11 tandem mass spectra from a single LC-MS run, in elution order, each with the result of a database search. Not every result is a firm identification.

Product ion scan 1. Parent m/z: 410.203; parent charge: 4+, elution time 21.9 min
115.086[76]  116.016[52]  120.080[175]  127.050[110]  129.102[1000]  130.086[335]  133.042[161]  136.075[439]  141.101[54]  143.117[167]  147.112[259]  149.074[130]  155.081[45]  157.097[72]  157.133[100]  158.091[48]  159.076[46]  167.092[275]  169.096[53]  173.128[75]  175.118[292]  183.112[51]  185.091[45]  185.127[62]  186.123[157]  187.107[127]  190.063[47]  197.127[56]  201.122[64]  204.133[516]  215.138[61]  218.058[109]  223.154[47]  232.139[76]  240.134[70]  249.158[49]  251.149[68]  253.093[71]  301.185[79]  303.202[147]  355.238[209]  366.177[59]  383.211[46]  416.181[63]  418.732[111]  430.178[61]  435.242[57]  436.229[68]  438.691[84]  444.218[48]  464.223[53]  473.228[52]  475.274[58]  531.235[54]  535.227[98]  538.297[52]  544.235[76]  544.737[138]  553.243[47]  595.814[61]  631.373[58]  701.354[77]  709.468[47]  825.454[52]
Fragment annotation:
| m/z | ion |
|---|---|
| 147.112 | y1 |
| 204.133 | y2 |
| 303.202 | y3 |
| 631.373 | y7 |
| 825.454 | y8 |
| 538.297 | y10^2 |
| 595.814 | y11^2 |
| 129.102 | y1-H2O |
| 130.086 | y1-NH3 |
| 186.123 | y2-H2O |
| 187.107 | y2-NH3 |
| 366.177 | int DHI |
| 436.229 | int IH(+57.02)AG |
| 133.042 | C(cam) immonium |
Potential peptides:
* MC(+57.02)GVDHIH(+57.02)AGTVVGK	65%
* MC(+57.02)GVDH(+57.02)IHAGTVVGK	5%

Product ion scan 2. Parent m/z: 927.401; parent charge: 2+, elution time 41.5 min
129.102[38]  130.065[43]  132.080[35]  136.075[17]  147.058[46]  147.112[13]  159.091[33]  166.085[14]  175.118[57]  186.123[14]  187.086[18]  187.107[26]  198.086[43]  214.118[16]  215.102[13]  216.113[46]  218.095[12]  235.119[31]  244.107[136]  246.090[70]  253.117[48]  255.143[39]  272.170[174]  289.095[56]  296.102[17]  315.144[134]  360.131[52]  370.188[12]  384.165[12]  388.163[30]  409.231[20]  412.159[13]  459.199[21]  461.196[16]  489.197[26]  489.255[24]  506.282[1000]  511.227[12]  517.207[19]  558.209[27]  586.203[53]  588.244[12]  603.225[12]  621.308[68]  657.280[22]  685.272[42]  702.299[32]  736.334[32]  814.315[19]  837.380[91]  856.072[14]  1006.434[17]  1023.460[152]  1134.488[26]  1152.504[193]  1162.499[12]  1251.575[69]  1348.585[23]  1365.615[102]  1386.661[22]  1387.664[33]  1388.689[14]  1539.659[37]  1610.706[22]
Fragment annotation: -
Potential peptides: not identified

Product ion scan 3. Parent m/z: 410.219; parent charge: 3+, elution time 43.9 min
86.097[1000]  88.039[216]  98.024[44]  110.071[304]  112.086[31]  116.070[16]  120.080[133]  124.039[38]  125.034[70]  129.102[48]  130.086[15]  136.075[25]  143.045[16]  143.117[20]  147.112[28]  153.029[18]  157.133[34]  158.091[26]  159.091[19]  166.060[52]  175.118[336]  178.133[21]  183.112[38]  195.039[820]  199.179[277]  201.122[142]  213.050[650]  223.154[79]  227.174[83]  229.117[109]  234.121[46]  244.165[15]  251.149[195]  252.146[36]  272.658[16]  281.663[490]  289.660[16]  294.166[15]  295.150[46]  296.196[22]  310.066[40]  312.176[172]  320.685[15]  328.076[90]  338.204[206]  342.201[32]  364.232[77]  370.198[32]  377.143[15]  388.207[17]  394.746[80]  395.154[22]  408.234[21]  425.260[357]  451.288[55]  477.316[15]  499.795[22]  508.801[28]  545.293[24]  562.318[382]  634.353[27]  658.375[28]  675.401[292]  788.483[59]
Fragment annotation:
| m/z | ion |
|---|---|
| 175.118 | y1 |
| 312.176 | y2 |
| 425.260 | y3 |
| 562.318 | y4 |
| 281.663 | y4^2 |
| 675.401 | y5 |
| 338.204 | y5^2 |
| 788.483 | y6 |
| 394.746 | y6^2 |
| 451.288 | y7^2 |
| 508.801 | y8^2 |
| 213.050 | b2 |
| 328.076 | b3 |
| 158.091 | y1-NH3 |
| 294.166 | y2-H2O |
| 295.150 | y2-NH3 |
| 408.234 | y3-NH3 |
| 545.293 | y4-NH3 |
| 658.375 | y5-NH3 |
| 499.795 | y8-H2O^2 |
| 195.039 | b2-H2O |
| 310.066 | b3-H2O |
| 88.039 | a1 |
| 199.179 | int LI-CO |
| 201.122 | int DL-CO |
| 223.154 | int LH-CO |
| 227.174 | int LI |
| 229.117 | int DL |
| 251.149 | int LH |
| 342.201 | int DLI |
| 364.232 | int ILH |
| 388.207 | int HLH |
| 477.316 | int LILH |
| 86.097 | L/I immonium |
| 110.071 | H immonium |
| 112.086 | R-NH3 immonium |
Potential peptides:
* DN(-17.03)DLILHLHR	75%

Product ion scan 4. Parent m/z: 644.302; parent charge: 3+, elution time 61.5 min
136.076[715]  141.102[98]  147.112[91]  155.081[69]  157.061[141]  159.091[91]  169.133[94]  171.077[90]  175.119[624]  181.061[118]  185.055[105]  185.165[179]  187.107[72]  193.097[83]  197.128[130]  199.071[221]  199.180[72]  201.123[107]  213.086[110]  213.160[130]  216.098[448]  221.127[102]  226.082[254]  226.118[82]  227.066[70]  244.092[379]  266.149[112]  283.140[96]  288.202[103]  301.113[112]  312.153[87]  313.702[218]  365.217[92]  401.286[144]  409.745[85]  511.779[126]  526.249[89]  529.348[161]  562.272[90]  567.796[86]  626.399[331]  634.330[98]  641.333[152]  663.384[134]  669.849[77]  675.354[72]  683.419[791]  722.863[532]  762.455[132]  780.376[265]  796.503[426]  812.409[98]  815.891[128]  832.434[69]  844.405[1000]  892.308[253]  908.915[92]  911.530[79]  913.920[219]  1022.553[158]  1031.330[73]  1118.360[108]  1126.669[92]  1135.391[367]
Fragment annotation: -
Potential peptides: unidentified

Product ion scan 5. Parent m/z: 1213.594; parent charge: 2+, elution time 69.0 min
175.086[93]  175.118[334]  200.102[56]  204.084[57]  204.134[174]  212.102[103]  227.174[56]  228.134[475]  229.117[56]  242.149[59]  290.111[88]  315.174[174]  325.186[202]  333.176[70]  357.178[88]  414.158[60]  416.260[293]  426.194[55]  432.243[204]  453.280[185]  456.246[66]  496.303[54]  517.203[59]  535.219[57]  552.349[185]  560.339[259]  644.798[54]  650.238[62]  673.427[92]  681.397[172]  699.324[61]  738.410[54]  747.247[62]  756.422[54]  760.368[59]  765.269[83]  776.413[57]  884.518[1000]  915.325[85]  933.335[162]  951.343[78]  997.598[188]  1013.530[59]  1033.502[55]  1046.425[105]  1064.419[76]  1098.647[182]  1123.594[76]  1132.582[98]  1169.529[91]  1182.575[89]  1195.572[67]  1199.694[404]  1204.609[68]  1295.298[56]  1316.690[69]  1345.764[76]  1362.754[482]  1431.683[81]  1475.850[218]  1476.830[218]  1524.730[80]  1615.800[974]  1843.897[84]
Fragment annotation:
| m/z | ion |
|---|---|
| 204.134 | y2 |
| 333.176 | y3 |
| 432.243 | y4 |
| 560.339 | y5 |
| 673.427 | y6 |
| 884.518 | y8 |
| 997.598 | y9 |
| 1098.647 | y10 |
| 1199.694 | y11 |
| 1362.754 | y12 |
| 1475.850 | y13 |
| 535.219 | b5 |
| 650.238 | b6 |
| 765.269 | b7 |
| 951.343 | b8 |
| 1064.419 | b9 |
| 517.203 | b5-H2O |
| 747.247 | b7-H2O |
| 933.335 | b8-H2O |
| 1046.425 | b9-H2O |
| 212.102 | int PN |
| 228.134 | int NL |
| 229.117 | int VE |
| 290.111 | int SW(+15.99) |
| 325.186 | int LPN |
| 453.280 | int PNLK |
| 552.349 | int PNLKV |
Potential peptides:
* SGTSW(+15.99)DDWLYTTLPNLKVEGK	70%

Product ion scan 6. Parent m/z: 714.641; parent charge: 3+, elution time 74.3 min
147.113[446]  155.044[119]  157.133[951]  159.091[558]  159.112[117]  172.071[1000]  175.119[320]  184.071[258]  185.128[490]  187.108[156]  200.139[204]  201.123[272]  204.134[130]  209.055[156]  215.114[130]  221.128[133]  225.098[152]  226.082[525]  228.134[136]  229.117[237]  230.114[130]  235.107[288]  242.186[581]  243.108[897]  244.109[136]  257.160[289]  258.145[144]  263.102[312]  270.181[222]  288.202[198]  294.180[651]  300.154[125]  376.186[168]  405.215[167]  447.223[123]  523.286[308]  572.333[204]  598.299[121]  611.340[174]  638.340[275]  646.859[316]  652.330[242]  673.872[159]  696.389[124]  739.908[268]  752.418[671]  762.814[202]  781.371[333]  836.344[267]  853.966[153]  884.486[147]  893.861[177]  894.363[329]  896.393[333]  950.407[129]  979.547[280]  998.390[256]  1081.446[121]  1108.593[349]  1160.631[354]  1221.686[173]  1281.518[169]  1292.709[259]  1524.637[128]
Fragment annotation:
| m/z | ion |
|---|---|
| 147.113 | y1 |
| 294.180 | y2 |
| 523.286 | y4 |
| 652.330 | y5 |
| 781.371 | y6 |
| 896.393 | y7 |
| 1281.518 | y10 |
| 762.814 | y12^2 |
| 836.344 | y13^2 |
| 893.861 | y14^2 |
| 950.407 | y15^2 |
| 172.071 | b2 |
| 243.108 | b3 |
| 998.390 | b9 |
| 405.215 | y3-NH3 |
| 155.044 | b2-NH3 |
| 225.098 | b3-H2O |
| 226.082 | b3-NH3 |
| 215.114 | a3 |
| 157.133 | int AI-CO |
| 185.128 | int AI |
| 201.123 | int ID-CO |
| 229.117 | int ID |
| 230.114 | int TQ |
| 235.107 | int DF-CO |
| 244.109 | int GW |
| 263.102 | int DF |
| 300.154 | int AID |
| 376.186 | int IDF |
| 447.223 | int AIDF |
| 159.091 | W immonium |
| 894.363 | y14^2 13C |
Potential peptides:
* NGAIDFGWDTFDEETQFK and a sodium ion in place of a proton (+21.982 Da), position not fixed by the fragments	90%

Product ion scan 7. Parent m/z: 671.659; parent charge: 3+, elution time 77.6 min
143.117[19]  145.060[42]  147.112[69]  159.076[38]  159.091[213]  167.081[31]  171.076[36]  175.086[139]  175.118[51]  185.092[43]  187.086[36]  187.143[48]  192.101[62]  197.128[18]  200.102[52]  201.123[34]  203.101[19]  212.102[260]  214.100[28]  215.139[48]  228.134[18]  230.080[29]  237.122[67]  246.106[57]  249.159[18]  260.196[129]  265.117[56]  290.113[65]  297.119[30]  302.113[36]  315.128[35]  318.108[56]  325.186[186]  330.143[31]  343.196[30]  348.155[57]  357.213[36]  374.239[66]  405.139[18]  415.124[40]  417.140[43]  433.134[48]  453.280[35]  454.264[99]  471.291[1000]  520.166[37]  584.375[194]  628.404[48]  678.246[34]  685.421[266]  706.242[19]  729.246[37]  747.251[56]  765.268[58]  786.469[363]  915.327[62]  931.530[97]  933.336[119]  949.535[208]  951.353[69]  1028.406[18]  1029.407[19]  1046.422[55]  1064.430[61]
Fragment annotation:
| m/z | ion |
|---|---|
| 147.112 | y1 |
| 260.196 | y2 |
| 374.239 | y3 |
| 471.291 | y4 |
| 584.375 | y5 |
| 685.421 | y6 |
| 786.469 | y7 |
| 949.535 | y8 |
| 145.060 | b2 |
| 246.106 | b3 |
| 765.268 | b7 |
| 951.353 | b8 |
| 1064.430 | b9 |
| 357.213 | y3-NH3 |
| 453.280 | y4-H2O |
| 454.264 | y4-NH3 |
| 931.530 | y8-H2O |
| 315.128 | b4-H2O |
| 747.251 | b7-H2O |
| 933.336 | b8-H2O |
| 1046.422 | b9-H2O |
| 159.076 | int GT |
| 185.092 | int TT-H2O |
| 187.143 | int TL-CO |
| 197.128 | int TL-H2O |
| 203.101 | int TT |
| 212.102 | int PN |
| 215.139 | int TL |
| 228.134 | int NL |
| 237.122 | int YT-CO |
| 265.117 | int YT |
| 290.113 | int SW(+15.99) |
| 302.113 | int DW |
| 318.108 | int W(+15.99)D |
| 325.186 | int LPN |
| 405.139 | int SW(+15.99)D |
| 417.140 | int DDW |
| 433.134 | int W(+15.99)DD |
| 520.166 | int SW(+15.99)DD |
| 159.091 | W immonium |
Potential peptides:
* SGTSW(+15.99)DDWLYTTLPNLK	70%

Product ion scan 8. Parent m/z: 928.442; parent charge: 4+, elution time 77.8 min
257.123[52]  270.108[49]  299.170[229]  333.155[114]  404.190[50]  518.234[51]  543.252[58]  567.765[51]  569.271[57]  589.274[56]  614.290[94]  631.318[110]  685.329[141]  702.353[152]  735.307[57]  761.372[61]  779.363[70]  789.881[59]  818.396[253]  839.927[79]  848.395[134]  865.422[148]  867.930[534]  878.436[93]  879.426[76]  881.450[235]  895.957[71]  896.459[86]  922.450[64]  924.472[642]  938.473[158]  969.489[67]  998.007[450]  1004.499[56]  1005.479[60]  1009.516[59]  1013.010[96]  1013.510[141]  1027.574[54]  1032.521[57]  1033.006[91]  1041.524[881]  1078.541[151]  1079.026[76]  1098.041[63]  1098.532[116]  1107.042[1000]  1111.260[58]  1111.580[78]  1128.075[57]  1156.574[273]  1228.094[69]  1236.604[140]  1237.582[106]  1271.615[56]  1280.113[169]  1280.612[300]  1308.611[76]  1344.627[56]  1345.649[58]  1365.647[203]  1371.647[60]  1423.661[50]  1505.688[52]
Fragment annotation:
| m/z | ion |
|---|---|
| 881.450 | y7 |
| 1365.647 | y11 |
| 761.372 | y12^2 |
| 818.396 | y13^2 |
| 867.930 | y14^2 |
| 924.472 | y15^2 |
| 998.007 | y16^2 |
| 1041.524 | y17^2 |
| 1107.042 | y18^2 |
| 1156.574 | y19^2 |
| 1236.604 | y20^2 |
| 1280.113 | y21^2 |
| 1344.627 | y22^2 |
| 1423.661 | y24^2 |
| 299.170 | b3 |
| 631.318 | b6 |
| 702.353 | b7 |
| 865.422 | b8 |
| 922.450 | b9 |
| 1032.521 | y17-H2O^2 |
| 1033.006 | y17-NH3^2 |
| 1098.041 | y18-H2O^2 |
| 1098.532 | y18-NH3^2 |
| 543.252 | b5-NH3 |
| 614.290 | b6-NH3 |
| 685.329 | b7-NH3 |
| 848.395 | b8-NH3 |
| 1005.479 | b10-H2O |
| 1237.582 | parent^3 |
| 257.123 | int NAA |
| 333.155 | int NAF |
| 404.190 | int AFNA |
| 1280.612 | y21^2 13C |
Potential peptides:
* INAFNAAYGTESC(+57.02)VMSFIVNRPSNE(+57.02)PGFYLER	40%
* INAFNAAYGTESC(+57.02)VMSFIVNRPSNEPGFYLE(+57.02)R	25%

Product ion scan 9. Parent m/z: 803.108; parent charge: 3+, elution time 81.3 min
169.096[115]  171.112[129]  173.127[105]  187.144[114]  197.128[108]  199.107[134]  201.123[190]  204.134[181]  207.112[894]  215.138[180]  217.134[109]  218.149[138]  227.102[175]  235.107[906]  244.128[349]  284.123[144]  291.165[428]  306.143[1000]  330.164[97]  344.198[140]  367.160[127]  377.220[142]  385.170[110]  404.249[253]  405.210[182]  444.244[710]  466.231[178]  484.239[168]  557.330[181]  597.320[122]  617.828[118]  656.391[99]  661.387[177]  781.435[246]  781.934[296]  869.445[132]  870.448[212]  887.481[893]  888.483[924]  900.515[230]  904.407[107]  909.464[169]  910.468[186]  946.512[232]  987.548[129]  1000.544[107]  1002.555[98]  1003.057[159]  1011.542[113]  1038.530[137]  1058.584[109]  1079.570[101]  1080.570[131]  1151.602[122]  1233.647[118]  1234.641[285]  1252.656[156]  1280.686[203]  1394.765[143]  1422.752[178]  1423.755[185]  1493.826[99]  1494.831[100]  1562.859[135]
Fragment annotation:
| m/z | ion |
|---|---|
| 204.134 | y2 |
| 291.165 | y3 |
| 404.249 | y4 |
| 661.387 | y7 |
| 887.481 | y9 |
| 444.244 | y9^2 |
| 235.107 | b2 |
| 306.143 | b3 |
| 405.210 | b4 |
| 870.448 | y9-NH3 |
| 1233.647 | b12-H2O |
| 207.112 | a2 |
| 377.220 | a4 |
| 169.096 | int PA |
| 171.112 | int AV |
| 173.127 | int TV-CO |
| 187.144 | int LT-CO |
| 197.128 | int VP |
| 199.107 | int PE-CO |
| 201.123 | int TV |
| 215.138 | int LT |
| 227.102 | int PE |
| 284.123 | int PEG |
| 385.170 | int PEGT |
| 484.239 | int PEGTV |
| 597.320 | int PEGTVI |
| 888.483 | y9 13C |
Potential peptides:
* SFAVLTLDPALTVAVPEGTVISGK plus a sodium ion in place of a proton (+21.982 Da), site not determined	40%

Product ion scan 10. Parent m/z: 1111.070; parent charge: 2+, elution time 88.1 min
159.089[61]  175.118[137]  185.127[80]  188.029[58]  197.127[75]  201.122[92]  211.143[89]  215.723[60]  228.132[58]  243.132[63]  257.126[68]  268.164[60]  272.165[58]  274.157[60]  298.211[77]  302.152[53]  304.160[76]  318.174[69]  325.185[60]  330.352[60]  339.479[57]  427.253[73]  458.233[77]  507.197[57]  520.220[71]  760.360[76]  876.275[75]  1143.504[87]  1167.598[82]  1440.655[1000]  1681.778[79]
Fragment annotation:
| m/z | ion |
|---|---|
| 175.118 | y1 |
| 1143.504 | y8 |
| 1440.655 | y11 |
| 1681.778 | y13 |
| 185.127 | b2 |
| 298.211 | b3 |
| 427.253 | b4 |
| 211.143 | int LP |
| 243.132 | int LE |
| 507.197 | int QAFC(+57.02) |
Potential peptides:
* ALLELQLPAEE(+57.02)LYQAFC(+57.02)R	30%
* ALLELQLPAE(+57.02)ELYQAFC(+57.02)R	5%

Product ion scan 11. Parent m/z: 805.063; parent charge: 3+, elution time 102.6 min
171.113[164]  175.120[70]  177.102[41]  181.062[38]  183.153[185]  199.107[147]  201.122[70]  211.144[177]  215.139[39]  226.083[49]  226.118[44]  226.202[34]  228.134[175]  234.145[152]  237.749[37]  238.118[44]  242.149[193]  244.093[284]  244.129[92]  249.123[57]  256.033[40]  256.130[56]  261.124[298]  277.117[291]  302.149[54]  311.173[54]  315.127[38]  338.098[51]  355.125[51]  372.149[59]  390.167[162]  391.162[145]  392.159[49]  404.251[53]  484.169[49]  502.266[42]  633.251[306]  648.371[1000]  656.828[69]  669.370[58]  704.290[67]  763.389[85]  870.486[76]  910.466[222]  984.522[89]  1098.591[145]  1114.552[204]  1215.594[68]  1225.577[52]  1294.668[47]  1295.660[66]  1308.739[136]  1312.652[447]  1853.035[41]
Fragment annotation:
| m/z | ion |
|---|---|
| 234.145 | y2 |
| 404.251 | y4 |
| 648.371 | y6 |
| 763.389 | y7 |
| 910.466 | y8 |
| 1114.552 | y10 |
| 1215.594 | y11 |
| 1312.652 | y12 |
| 656.828 | y12^2 |
| 261.124 | b2 |
| 390.167 | b3 |
| 633.251 | b5 |
| 704.290 | b6 |
| 1294.668 | y12-H2O |
| 372.149 | b3-H2O |
| 171.113 | int GL |
| 199.107 | int PT |
| 201.122 | int LS |
| 226.083 | int EN-H2O |
| 226.118 | int QP |
| 228.134 | int AGV |
| 238.118 | int PTG-H2O |
| 242.149 | int IQ |
| 244.093 | int EN |
| 249.123 | int FE-CO |
| 256.130 | int PTG |
| 277.117 | int FE |
| 302.149 | int PFG |
| 315.127 | int NEA |
| 391.162 | int FEN |
| 502.266 | int PFGLS |
| 1295.660 | y12-H2O 13C |
Potential peptides:
* (+42.01)-AFENEAGVIQPTGFFDPFGLSK	85%
Formula: C113H161N25O34 | Calculated monoisotopic mass: 2412.1638 Da | Matched intensity: 76% | Cleavages seen: 12 of 21 | Source protein: Protein fucoxanthin chlorophyll a/c protein (PTTT1_LOCUS43426, A0A8J9X5X0) | Organism: Phaeodactylum tricornutum | Residues whose order the peaks leave open: A1-F2, N4-E5, G7-Q10, G13-F14, P17-F18, G19-L20, S21-K22

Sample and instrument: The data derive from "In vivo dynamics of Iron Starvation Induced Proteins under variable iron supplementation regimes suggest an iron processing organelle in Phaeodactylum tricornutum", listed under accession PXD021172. Biological source: Phaeodactylum tricornutum. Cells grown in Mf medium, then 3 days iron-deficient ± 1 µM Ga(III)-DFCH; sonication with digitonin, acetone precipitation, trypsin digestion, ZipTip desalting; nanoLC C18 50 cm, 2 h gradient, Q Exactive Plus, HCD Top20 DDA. Sample conditions: material: cells. Digest: trypsin. The data come from Q Exactive Plus.